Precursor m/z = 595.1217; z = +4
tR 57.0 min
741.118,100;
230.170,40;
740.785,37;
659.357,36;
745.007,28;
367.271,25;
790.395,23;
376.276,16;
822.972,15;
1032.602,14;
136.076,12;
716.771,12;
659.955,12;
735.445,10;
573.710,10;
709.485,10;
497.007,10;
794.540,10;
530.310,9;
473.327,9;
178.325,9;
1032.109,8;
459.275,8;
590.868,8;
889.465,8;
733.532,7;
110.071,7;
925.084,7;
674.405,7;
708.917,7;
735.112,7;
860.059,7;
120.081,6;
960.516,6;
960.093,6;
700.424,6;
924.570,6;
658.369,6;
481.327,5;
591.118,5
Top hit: (tmt)-GTAAEMVAVK(tmt)LDK(tmt)K(tmt)
ID confidence: confident
Modifications: a TMT 6/10/11-plex tag on the N-terminus, a TMT 6/10/11-plex tag on K10, a TMT 6/10/11-plex tag on K13 and a TMT 6/10/11-plex tag on K14
Formula: C95[13C]16H193N21[15N]4O28S
Theoretical neutral mass: 2376.4586 Da
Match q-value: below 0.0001
Measured neutral mass: 2376.458 Da
Order taken from the database: G1-A3, L11-D12
Fragment assignments: 230.170 tag ion, 367.271 y2^2, 376.276 y1, 459.275 b3, 473.327 y6^3, 481.327 y4^2, 497.007 y7^3, 530.310 b4, 573.710 y9^3, 590.868 parent-NH3^4, 591.118 parent-NH3^4 M+1, 659.357 b5, 659.955 y5^2, 708.917 b10^2, 709.485 y6^2, 733.532 y2, 745.007 y7^2, 790.395 b6, 794.540 y8^2, 822.972 b12^2, 860.059 y9^2, 889.465 b7, 960.093 y11^2

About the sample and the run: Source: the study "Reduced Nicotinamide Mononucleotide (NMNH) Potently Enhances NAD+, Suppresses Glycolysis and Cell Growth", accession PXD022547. Taxon: Homo sapiens. The sample: material: cultured cells. Digestion enzyme: trypsin. Run on Orbitrap Fusion Lumos, fragmented with HCD.